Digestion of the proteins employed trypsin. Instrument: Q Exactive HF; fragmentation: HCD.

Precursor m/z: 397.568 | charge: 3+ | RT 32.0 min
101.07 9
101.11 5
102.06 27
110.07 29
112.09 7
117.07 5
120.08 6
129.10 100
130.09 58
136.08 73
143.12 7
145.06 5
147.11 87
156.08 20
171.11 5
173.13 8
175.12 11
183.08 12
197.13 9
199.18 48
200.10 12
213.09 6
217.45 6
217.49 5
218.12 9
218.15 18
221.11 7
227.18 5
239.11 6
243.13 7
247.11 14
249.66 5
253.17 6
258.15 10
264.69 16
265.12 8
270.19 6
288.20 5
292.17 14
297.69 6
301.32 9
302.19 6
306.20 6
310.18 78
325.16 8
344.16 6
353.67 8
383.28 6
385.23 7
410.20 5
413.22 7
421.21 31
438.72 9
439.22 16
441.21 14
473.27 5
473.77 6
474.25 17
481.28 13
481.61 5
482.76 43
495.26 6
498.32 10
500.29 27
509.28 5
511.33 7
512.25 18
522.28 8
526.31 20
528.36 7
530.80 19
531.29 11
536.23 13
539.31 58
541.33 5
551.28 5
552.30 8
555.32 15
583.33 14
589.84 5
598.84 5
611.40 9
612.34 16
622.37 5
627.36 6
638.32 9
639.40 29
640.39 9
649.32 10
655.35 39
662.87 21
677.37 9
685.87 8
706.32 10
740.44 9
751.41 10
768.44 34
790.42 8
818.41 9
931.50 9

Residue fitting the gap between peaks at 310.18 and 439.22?
That is a gap of 129.04, so it matches glutamate (E) (residue mass 129.04).

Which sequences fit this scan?
LIRQQIEYK (confidence 99%)

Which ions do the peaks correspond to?
147.11 y1, 310.18 y2, 439.22 y3, 552.30 y4, 482.76 y7^2+, 539.31 y8^2+, 227.18 b2, 383.28 b3, 511.33 b4, 639.40 b5, 129.10 y1-H2O, 130.09 y1-NH3, 292.17 y2-H2O, 421.21 y3-H2O, 474.25 y7-NH3^2+, 530.80 y8-NH3^2+, 622.37 b5-NH3, 199.18 a2, 611.40 a5, 413.22 RQQ internal, 526.31 IRQQ internal, 101.07 Imm-Q, 101.11 Imm-K, 102.06 Imm-E, 112.09 Imm-R-NH3, 136.08 Imm-Y

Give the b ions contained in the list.
b2, b3, b4 and b5.

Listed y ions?
y1, y2, y3, y4, y7 and y8.